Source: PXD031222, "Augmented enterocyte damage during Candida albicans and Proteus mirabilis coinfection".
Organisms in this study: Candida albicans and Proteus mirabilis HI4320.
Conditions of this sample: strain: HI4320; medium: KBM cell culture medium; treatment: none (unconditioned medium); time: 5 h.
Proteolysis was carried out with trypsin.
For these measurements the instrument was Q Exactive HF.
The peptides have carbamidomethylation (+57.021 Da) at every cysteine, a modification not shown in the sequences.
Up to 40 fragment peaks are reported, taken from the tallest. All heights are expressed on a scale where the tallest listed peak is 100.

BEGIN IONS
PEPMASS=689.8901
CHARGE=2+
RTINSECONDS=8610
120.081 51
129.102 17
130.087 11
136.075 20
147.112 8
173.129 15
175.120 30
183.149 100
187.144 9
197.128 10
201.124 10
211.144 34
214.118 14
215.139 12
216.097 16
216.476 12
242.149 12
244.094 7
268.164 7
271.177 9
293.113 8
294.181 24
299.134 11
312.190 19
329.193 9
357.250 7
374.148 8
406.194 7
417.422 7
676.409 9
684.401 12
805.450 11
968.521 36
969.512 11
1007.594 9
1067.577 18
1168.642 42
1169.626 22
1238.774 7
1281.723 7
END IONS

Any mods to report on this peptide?
No modifications to list.

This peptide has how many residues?
Length: 11 residues.

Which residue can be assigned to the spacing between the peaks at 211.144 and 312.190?
It works out to 101.046, which fits threonine (T) (residue mass 101.048).

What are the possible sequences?
1. PITVYELQFIR - 0.99

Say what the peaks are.
* 183.149 = a2
* 120.081 = immonium F
* 1168.642 = y9
* 968.521 = y7
* 211.144 = b2
* 175.120 = y1
* 294.181 = b3-H2O
* 136.075 = immonium Y
* 312.190 = b3
* 1067.577 = y8
* 173.129 = TV-CO internal
* 215.139 = IT internal
* 242.149 = LQ internal
* 805.450 = y6
* 197.128 = IT-H2O internal
* 201.124 = TV internal
* 271.177 = y2-NH3
* 676.409 = y5
* 187.144 = IT-CO internal
* 293.113 = YE internal
* 1281.723 = y10
* 406.194 = YEL internal

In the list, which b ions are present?
b2 and b3.

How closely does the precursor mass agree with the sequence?
The calculated m/z equals 689.8901; accordingly, the error equals 0.0 ppm.

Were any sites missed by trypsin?
None present.

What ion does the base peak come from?
The ion a2 gives the peak at m/z 183.149; it corresponds to the first 2 residues (PI), charge 1+, minus CO.